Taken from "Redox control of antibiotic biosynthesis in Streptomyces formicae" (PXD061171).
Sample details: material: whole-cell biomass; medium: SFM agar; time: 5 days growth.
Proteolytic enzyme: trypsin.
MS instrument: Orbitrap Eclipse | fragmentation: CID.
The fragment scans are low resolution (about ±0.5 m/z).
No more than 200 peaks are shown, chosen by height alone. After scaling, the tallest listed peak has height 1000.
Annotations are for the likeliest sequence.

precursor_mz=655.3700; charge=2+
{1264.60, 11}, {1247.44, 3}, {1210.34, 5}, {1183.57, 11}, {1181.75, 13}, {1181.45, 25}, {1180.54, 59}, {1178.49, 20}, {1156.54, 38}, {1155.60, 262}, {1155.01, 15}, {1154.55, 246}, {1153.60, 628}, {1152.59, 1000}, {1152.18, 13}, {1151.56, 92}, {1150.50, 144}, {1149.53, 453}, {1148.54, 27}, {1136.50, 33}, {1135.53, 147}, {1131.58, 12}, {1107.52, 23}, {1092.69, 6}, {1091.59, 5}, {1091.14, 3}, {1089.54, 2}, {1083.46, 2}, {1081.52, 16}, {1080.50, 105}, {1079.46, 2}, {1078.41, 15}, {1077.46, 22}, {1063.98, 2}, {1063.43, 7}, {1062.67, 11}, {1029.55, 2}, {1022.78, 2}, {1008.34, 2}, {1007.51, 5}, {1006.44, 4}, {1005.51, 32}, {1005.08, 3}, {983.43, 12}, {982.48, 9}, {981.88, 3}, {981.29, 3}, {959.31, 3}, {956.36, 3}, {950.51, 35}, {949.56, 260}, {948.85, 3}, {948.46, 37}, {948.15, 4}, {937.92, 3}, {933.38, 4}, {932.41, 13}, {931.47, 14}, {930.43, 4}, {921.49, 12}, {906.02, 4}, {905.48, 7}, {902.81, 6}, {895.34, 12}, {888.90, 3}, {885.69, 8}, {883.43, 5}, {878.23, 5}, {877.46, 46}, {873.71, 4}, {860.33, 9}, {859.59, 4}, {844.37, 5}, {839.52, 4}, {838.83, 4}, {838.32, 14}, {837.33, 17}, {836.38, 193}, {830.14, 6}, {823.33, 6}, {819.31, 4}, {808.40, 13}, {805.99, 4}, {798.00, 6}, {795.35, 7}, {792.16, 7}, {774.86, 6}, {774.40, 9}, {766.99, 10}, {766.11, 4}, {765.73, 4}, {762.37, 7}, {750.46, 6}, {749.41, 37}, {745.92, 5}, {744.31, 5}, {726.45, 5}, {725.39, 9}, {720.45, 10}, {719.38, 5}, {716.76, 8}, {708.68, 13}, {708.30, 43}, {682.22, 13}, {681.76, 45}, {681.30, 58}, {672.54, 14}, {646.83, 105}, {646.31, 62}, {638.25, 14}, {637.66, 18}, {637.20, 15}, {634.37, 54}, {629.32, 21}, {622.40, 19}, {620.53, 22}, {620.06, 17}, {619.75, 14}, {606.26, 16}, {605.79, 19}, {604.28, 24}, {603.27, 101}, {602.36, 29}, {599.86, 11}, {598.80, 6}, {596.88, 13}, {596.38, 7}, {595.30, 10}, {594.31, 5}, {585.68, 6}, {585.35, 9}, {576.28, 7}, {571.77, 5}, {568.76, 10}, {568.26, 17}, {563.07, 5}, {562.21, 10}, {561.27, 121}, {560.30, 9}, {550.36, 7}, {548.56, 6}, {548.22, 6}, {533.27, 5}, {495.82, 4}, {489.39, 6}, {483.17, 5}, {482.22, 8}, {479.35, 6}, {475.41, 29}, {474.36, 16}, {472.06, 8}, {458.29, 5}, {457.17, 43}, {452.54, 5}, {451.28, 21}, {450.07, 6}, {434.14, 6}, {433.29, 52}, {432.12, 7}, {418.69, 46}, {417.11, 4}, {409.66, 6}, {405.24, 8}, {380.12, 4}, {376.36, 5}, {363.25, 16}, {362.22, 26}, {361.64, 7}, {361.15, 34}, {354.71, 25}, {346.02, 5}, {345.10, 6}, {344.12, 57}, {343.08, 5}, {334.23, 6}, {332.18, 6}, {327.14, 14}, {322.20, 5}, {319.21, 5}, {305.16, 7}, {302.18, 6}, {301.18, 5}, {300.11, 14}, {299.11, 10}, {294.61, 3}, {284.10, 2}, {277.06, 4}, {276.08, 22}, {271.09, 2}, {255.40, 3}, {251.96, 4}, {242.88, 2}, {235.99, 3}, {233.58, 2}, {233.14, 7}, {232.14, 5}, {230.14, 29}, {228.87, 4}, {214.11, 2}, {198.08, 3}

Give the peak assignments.
y2 at 361.15, y4 at 602.36, y5 at 749.41, y6 at 877.46, y7 at 948.46, b1 at 362.22, b2 at 433.29, b3 at 561.27, b4 at 708.30, b5 at 836.38, b6 at 949.56, b7 at 1135.53, y2-NH3 at 344.12, y3-NH3 at 457.17, a7 at 1107.52, precursor-H2O++ at 646.31, b2 13C at 434.14, y3-NH3 13C at 458.29, b3 13C at 562.21, y5 13C at 750.46, b5 13C at 837.33, b6 13C at 950.51, b7 13C at 1136.50

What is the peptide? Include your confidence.
(tmtpro)-GAQFQLWR
Confidence: firm

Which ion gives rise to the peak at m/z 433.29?
m/z 433.29: b2, the first 2 residues (GA), charge 1+.

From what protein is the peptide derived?
SD-repeat containing protein B domain-containing protein (KY5_0206c, A0A291Q152), residues 753 to 760.

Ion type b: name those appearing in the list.
b1, b2, b3, b4, b5, b6 and b7.

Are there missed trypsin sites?
No, none.